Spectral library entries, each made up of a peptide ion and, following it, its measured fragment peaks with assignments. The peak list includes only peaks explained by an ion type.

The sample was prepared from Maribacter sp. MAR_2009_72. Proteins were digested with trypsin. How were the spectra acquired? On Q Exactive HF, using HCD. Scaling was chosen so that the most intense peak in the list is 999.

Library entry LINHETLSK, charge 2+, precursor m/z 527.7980
84.081	387	immonium K-NH3
86.097	999	immonium L/I
101.108	95	immonium K
110.071	129	immonium H
129.102	855	y1-H2O
130.086	348	y1-NH3
147.113	728	y1
199.180	967	a2
201.123	80	internal LS
216.133	122	y2-H2O
227.175	188	b2
234.145	274	y2
252.108	129	internal NH
357.692	127	y6 2+
406.203	131	y7-NH3 2+
414.714	332	y7 2+
448.276	118	y4
462.741	88	y8-NH3 2+
471.253	205	y8 2+
577.312	93	y5
607.321	90	b5
708.371	109	b6
714.376	277	y6
811.394	110	y7-NH3
828.423	422	y7
Posterior probability: 99%

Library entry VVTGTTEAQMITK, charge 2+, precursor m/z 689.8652
104.053	67	immonium M
129.102	193	y1-H2O
130.085	97	y1-NH3
147.112	210	y1
159.075	116	internal TG
171.149	999	a2
199.144	502	b2
201.123	101	internal VT
230.148	55	y2-H2O
248.159	160	y2
260.126	60	internal TGT
300.192	76	b3
361.244	63	y3
492.284	110	y4
502.761	62	y9-H2O 2+
531.261	68	y10-H2O 2+
581.789	107	y11-H2O 2+
620.341	86	y5
631.320	76	y12-H2O 2+
680.856	63	parent-H2O 2+
820.411	163	y7
921.471	314	y8
1022.522	155	y9
1079.541	233	y10
1162.556	70	y11-H2O
1180.586	553	y11
Posterior probability: 99%

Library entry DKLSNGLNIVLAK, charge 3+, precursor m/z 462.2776
129.102	987	y1-H2O
130.087	341	y1-NH3
147.113	710	y1
200.140	460	y2-H2O
218.151	423	y2
331.234	605	y3
430.301	641	y4
543.388	257	y5
597.298	246	b6-H2O
598.286	356	b6-NH3
615.311	490	b6
640.405	219	y6-NH3
657.431	999	y6
728.393	146	b7
842.442	146	b8
Posterior probability: 99%

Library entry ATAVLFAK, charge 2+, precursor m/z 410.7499
72.081	784	immonium V
74.061	246	immonium T
84.081	433	immonium K-NH3
86.097	770	immonium L/I
120.081	235	immonium F
129.102	477	y1-H2O
130.086	186	y1-NH3
143.118	170	internal AV-CO
145.097	999	a2
147.113	230	y1
155.081	489	b2-H2O
171.112	141	internal AV
173.092	518	b2
185.164	79	internal VL-CO
200.140	60	y2-H2O
201.123	114	y2-NH3
213.159	58	internal VL
218.150	253	y2
226.118	292	b3-H2O
284.197	183	internal AVL
360.229	101	internal VLF
365.215	351	y3
431.263	89	internal AVLF
478.300	362	y4
577.368	194	y5
648.404	223	y6
Posterior probability: 99%

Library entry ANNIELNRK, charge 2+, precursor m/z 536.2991
84.044	68	immonium E-H2O
84.081	188	immonium K-NH3
86.097	617	immonium L/I
87.056	125	immonium N
129.103	237	y1-H2O
169.061	135	b2-NH3
186.087	529	b2
272.133	119	a3
283.105	114	b3-NH3
300.129	455	b3
417.260	115	y3
443.762	126	y7 2+
527.783	163	parent-NH3 2+
530.343	345	y4
641.364	92	y5-H2O
659.384	999	y5
772.463	281	y6
869.488	130	y7-NH3
886.513	211	y7
Posterior probability: 99%

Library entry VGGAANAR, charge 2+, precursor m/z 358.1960
72.081	999	immonium V
129.102	182	a2
157.096	113	b2
175.118	53	y1
360.200	76	y3
431.237	87	y4
559.292	158	y6
616.312	269	y7
Posterior probability: 99%